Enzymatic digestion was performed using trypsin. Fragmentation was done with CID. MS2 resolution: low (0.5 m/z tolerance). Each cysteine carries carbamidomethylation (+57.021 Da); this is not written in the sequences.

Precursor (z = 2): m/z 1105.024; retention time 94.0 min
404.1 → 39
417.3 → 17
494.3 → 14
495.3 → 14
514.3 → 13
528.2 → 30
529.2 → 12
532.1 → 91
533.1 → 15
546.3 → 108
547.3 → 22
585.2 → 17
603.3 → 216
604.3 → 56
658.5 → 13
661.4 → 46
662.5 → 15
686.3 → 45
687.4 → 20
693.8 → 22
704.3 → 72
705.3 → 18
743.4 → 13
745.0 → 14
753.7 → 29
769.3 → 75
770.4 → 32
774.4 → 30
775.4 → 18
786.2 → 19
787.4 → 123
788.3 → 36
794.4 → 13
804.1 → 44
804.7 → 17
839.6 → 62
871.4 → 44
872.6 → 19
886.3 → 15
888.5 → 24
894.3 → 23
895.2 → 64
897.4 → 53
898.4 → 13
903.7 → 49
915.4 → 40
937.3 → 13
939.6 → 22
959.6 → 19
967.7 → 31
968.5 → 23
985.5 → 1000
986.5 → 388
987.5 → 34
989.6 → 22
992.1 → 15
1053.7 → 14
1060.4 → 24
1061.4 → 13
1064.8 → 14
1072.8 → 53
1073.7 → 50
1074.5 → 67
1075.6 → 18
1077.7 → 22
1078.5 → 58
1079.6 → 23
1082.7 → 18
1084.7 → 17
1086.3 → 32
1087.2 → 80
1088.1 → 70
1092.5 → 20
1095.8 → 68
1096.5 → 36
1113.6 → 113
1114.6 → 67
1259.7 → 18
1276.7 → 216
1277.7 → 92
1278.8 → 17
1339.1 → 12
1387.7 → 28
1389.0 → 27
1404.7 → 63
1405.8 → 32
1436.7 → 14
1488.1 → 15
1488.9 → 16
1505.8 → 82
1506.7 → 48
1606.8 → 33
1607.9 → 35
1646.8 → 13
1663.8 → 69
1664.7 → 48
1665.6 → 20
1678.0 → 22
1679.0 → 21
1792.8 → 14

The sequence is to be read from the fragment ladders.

Precursor at m/z 1105.024 and 2+, hence neutral mass 2208.033 Da.

y series, C-terminal residue first, counted from water plus a proton (19.018):
y? 417.3: +398.3 = a gap that this step does not resolve
y? 546.3: +129.0 = E
y? 661.4: +115.1 = D
y? 774.4: +113.0 = L/I
y? 888.5: +114.1 = N
y? 985.5: +97.0 = P
y? 1113.6: +128.1 = K/Q
y? 1276.7: +163.1 = Y
y? 1404.7: +128.0 = K/Q
y? 1505.8: +101.1 = T
y? 1606.8: +101.0 = T
End of the y ladder to MH+: 602.2 = a gap that this step does not resolve

In the b series, reading runs from the N-terminus and begins at a proton (1.007):
b? 404.1: +403.1 = a gap that this step does not resolve
b? 532.1: +128.0 = K/Q
b? 603.3: +71.2 = A
b? 704.3: +101.0 = T
b? 1663.8: +959.5 = a gap that this step does not resolve
b? 1792.8: +129.0 = E
Subtract the last b ion from the whole peptide (MH+, less water): 398.2 = a gap that this step does not resolve

Result: (403.1 Da)(K/Q)ATT(K/Q)Y(K/Q)PNLDE(398.3 Da), incomplete where a mass is shown. Mass does not tell L from I, so L stands for either.

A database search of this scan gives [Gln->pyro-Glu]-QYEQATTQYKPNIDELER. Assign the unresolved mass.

403.1: [Gln->pyro-Glu]-QYE, 403.138 by calculation
398.3: LER, 398.228 by calculation
Peptide mass: 2208.033 Da (calculated).

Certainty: 99%
Labelled peaks:
m/z 417.3: y3
m/z 546.3: y4
m/z 661.4: y5
m/z 774.4: y6
m/z 888.5: y7
m/z 985.5: y8
m/z 1113.6: y9
m/z 1276.7: y10
m/z 1404.7: y11
m/z 1505.8: y12
m/z 1606.8: y13
m/z 804.1: y13^2
m/z 404.1: b3
m/z 532.1: b4
m/z 603.3: b5
m/z 704.3: b6
m/z 1663.8: b14
m/z 1792.8: b15
m/z 528.2: y4-18
m/z 871.4: y7-17
m/z 1387.7: y11-17
m/z 686.3: b6-18
m/z 787.4: b7-18
m/z 915.4: b8-18
m/z 1078.5: b9-18
m/z 533.1: b4 13C
m/z 547.3: y4 13C
m/z 604.3: b5 13C
m/z 662.5: y5 13C
m/z 705.3: b6 13C
m/z 775.4: y6 13C
m/z 872.6: y7-17 13C
m/z 986.5: y8 13C
m/z 1079.6: b9-18 13C
m/z 1114.6: y9 13C
m/z 1277.7: y10 13C
m/z 1405.8: y11 13C
m/z 1506.7: y12 13C
m/z 1607.9: y13 13C
m/z 1664.7: b14 13C